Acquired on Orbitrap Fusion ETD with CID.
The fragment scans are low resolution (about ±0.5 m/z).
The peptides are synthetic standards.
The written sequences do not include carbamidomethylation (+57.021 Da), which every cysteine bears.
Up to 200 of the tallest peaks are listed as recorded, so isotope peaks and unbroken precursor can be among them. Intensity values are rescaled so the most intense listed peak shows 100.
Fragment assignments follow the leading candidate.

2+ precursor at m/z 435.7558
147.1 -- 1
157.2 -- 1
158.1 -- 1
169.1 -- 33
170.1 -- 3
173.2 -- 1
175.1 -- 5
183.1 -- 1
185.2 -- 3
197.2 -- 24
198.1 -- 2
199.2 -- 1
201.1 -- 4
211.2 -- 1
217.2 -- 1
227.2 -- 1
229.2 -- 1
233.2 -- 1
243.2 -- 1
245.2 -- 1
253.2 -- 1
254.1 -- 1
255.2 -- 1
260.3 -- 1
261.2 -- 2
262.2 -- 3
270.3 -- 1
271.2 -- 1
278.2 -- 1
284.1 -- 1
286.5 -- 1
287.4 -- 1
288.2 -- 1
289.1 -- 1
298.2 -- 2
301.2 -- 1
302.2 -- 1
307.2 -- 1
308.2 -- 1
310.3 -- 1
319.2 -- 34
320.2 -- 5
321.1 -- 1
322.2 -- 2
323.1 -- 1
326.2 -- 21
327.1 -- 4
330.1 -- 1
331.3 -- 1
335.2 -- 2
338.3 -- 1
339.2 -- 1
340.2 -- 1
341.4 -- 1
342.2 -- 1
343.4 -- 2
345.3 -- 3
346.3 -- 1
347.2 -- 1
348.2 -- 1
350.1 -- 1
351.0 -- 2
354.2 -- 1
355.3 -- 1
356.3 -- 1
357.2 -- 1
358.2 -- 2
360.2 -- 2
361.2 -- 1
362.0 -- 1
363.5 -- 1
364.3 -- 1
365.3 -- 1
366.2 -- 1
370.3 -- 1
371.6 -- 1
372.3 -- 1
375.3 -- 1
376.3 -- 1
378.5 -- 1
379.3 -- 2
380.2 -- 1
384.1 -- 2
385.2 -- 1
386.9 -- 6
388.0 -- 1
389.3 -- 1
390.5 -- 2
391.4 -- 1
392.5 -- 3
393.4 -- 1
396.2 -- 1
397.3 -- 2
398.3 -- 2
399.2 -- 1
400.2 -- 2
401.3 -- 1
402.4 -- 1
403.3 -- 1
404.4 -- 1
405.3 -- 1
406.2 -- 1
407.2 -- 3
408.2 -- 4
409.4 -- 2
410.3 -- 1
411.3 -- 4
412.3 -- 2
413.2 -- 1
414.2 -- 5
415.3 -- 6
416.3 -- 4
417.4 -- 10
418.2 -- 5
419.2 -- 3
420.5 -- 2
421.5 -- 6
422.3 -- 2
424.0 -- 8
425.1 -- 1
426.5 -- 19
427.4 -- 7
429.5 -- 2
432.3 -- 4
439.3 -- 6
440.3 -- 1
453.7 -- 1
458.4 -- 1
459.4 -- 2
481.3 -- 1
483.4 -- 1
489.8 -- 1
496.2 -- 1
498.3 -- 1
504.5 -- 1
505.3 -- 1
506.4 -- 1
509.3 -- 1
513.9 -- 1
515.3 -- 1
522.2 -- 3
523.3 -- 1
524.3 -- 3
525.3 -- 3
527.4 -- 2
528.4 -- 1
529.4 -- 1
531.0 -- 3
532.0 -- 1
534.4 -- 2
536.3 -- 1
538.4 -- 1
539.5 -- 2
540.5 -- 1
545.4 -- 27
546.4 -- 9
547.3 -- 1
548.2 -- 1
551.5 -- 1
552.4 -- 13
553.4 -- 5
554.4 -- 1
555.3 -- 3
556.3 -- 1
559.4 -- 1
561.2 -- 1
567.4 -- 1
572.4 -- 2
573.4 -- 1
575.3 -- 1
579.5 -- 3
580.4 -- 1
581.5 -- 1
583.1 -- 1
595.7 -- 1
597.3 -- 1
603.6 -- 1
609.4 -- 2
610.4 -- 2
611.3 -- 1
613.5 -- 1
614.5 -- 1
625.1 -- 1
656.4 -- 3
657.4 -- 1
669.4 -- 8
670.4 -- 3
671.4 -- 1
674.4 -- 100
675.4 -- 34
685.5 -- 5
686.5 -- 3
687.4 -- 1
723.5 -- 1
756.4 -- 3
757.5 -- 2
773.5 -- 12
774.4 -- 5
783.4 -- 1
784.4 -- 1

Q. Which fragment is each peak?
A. 169.1: a2 | 175.1: y1 | 197.2: b2 | 262.2: y2 | 298.2: a3 | 319.2: y3 | 326.2: b3 | 411.3: a4 | 415.3: y4-NH3 | 426.5: precursor-H2O++ | 432.3: y4 | 439.3: b4 | 440.3: b4 M+1 | 527.4: y5-H2O | 528.4: y5-H2O M+1 | 545.4: y5 | 546.4: y5 M+1 | 552.4: b5 | 553.4: b5 M+1 | 656.4: y6-H2O | 657.4: y6-H2O M+1 | 674.4: y6 | 675.4: y6 M+1 | 773.5: y7 | 774.4: y7 M+1

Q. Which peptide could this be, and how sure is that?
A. PVELLGSR (near certain, 99%)

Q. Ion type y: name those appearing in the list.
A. y1, y2, y3, y4, y5, y6 and y7.

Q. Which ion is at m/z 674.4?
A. mz=674.4; ion=y6; description=the last 6 residues (ELLGSR), charge 1+

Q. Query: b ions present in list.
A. b2, b3, b4 and b5.